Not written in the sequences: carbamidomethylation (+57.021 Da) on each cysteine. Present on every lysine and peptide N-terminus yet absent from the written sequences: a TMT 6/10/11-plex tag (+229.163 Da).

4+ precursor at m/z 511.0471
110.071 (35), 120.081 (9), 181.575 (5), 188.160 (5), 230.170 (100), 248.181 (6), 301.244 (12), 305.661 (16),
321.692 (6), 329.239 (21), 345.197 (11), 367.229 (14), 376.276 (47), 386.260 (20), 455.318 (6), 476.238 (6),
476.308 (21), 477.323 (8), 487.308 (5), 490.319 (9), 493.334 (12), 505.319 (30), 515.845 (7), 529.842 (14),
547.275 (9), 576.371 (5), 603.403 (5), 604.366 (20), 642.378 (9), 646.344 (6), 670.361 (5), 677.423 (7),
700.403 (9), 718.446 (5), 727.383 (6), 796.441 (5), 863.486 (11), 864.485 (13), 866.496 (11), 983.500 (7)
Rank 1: VFQPKPEDHEK
Confidence: high
Other possibilities: none found
Modified residues: only the fixed ones; Elemental formula: C85[13C]12H152N19[15N]3O25; Calculated monoisotopic mass: 2040.1613 Da; Precursor mass error: -1.0 ppm; Order not shown by the fragments: P4-K5, P6-D8
Explained peaks:
m/z 376.276: y1
m/z 505.319: y2
m/z 642.378: y3
m/z 321.692: y3++
m/z 983.500: y6
m/z 329.239: b1
m/z 476.308: b2
m/z 604.366: b3
m/z 529.842: b5++
m/z 700.403: b8++
m/z 487.308: y2-H2O
m/z 301.244: a1
m/z 576.371: a3
m/z 455.318: internal PK
m/z 796.441: internal PKPED
m/z 110.071: immonium H
m/z 120.081: immonium F
m/z 230.170: whole tag

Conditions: The sample is from Mus musculus. Digestion of the proteins employed trypsin. Peptides were fragmented with HCD and the spectra were recorded on Orbitrap Eclipse.